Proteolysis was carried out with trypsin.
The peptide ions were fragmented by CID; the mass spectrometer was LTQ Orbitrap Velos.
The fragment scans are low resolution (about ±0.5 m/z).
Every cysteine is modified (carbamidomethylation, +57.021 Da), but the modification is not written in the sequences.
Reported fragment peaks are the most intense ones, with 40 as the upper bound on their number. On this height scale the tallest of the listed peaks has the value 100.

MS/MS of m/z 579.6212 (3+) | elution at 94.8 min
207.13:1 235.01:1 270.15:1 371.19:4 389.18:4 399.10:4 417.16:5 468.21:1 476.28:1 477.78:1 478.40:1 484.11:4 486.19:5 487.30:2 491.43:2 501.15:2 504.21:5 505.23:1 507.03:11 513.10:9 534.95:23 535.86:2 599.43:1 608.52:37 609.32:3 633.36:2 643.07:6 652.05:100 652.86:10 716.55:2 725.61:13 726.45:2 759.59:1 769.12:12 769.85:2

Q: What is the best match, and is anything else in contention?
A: EASFSFSEIDHLLNK 0.99

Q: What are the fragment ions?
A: 652.05 (y11++); 608.52 (y10++); 534.95 (y9++); 725.61 (y12++); 769.12 (y13++); 507.03 (y13-H2O+++); 513.10 (y13+++); 643.07 (y11-H2O++); 504.21 (b5-H2O); 417.16 (b4-H2O); 484.11 (y12+++); 505.23 (b5-H2O isotope)